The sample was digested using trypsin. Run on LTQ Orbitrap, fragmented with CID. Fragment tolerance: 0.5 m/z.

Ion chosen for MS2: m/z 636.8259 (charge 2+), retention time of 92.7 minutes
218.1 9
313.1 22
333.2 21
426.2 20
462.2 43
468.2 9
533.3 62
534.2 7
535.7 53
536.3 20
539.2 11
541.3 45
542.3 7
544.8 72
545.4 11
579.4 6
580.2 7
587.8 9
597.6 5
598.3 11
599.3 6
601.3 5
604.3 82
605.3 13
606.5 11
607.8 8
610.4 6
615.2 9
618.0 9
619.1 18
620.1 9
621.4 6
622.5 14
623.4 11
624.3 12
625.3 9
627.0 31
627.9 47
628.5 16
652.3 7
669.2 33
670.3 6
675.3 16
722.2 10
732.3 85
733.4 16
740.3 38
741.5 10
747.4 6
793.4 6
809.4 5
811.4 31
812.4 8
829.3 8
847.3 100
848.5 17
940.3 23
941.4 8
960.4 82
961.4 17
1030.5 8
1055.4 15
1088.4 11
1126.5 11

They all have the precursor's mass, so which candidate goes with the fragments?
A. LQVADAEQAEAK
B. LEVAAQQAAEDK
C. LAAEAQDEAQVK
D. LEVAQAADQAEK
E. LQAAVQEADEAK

E
Matched b and y ions by option: 6 for A, 7 for B, 4 for C, 5 for D and 10 for E.

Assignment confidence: fairly confident
Alternative assignments: LAQAVQEADEAK, doubtful
Fragment annotation, assuming the first: 218.1 is y2, 313.1 is b3, 462.2 is y4, 533.3 is y5, 534.2 is y5 iso1, 580.2 is y11^2+, 627.9 is parent-H2O^2+, 740.3 is b7, 793.4 is b8-H2O, 811.4 is b8, 812.4 is b8 iso1, 960.4 is y9, 961.4 is y9 iso1, 1055.4 is b10, 1126.5 is b11